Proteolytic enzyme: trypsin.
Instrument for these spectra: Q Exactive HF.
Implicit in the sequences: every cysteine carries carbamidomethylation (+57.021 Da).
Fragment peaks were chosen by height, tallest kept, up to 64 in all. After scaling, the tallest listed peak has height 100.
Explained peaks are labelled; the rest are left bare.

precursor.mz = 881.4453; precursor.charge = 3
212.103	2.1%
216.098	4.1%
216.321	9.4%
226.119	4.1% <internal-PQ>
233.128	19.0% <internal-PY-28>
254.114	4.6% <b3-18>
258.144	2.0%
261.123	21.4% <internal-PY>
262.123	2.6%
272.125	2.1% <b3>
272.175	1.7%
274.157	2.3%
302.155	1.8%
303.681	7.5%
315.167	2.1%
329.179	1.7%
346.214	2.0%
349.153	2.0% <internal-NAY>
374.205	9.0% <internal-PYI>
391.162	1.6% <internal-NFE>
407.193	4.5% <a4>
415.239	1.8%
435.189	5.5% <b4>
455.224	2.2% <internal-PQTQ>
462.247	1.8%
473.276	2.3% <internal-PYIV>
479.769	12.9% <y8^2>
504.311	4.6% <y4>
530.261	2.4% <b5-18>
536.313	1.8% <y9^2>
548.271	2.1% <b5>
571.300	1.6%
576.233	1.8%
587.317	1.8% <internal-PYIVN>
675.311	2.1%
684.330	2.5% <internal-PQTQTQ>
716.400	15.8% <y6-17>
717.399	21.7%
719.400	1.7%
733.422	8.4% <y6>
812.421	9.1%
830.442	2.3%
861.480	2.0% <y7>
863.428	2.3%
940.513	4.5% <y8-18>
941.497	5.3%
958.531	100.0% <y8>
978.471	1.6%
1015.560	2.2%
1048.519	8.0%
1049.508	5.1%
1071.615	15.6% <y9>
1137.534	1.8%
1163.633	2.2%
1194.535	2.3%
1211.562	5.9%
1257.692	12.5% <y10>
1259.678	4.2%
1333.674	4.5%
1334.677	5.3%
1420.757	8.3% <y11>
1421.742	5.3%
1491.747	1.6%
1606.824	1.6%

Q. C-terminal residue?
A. It is lysine (K).

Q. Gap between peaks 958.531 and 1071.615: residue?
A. A gap of 113.084 fits leucine or isoleucine (L/I), residue mass 113.084.

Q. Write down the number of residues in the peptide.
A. It contains 22 residues.

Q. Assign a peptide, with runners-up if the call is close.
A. SSPYIVNFENAYWIPQTQTQKK - 0.99